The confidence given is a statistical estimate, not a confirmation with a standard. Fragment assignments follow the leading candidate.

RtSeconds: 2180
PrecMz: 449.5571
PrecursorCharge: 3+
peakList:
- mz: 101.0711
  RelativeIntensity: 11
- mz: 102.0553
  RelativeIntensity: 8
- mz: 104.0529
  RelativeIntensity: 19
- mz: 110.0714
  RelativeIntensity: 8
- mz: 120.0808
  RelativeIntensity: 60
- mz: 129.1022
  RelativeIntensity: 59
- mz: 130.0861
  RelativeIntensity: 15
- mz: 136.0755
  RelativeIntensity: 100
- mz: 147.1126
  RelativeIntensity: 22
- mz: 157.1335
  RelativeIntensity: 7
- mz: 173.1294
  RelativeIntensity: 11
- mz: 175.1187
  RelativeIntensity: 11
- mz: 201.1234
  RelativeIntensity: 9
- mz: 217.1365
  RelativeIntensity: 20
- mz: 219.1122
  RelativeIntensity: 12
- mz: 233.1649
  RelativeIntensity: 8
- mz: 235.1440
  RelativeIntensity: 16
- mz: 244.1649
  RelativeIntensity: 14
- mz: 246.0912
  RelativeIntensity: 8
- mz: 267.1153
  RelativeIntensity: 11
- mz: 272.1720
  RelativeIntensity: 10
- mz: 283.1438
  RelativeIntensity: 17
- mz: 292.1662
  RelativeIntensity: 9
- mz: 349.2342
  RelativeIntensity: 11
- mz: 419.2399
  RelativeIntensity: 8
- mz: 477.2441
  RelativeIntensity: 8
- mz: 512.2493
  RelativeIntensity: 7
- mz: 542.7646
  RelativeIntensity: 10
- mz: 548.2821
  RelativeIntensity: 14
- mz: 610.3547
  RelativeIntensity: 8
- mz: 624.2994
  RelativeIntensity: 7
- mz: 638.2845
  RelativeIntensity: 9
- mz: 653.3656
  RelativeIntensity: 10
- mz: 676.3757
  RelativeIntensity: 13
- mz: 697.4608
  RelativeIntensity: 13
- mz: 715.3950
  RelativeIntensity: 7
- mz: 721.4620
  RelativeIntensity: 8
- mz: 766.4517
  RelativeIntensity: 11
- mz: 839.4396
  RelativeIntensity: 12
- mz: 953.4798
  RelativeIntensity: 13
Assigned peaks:
- 175.12: y1
- 272.17: y2
- 419.24: y3
- 548.28: y4
- 676.38: y5
- 839.44: y6
- 953.48: y7
- 477.24: y7(2+)
- 542.76: y8(2+)
- 624.30: y9(2+)
- 235.14: a2
- 246.09: int. MN
- 292.17: int. YK
- 102.06: imm. E
- 104.05: imm. M
- 120.08: imm. F
- 136.08: imm. Y
Peptide call: VYMNYKEFPR, probability 0.99
Modified residues: none
Elemental formula: C63H91N15O16S
Mass error: +0.4 ppm
Intensity explained: 51%
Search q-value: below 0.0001
Precursor neutral mass: 1345.649 Da
Residues whose order the peaks leave open: none

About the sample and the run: The sample was prepared from Maribacter sp. MAR_2009_72. Recorded for this sample: strain: MAR_2009_72 (DSM 29384); material: cells; medium: HaHa_100V with 0.3 g/L casamino acids; treatment: galactose; dose: 2 g/L; time: harvest at OD600 0.25. Cleaved with trypsin. Spectra from Q Exactive HF, fragmentation method HCD.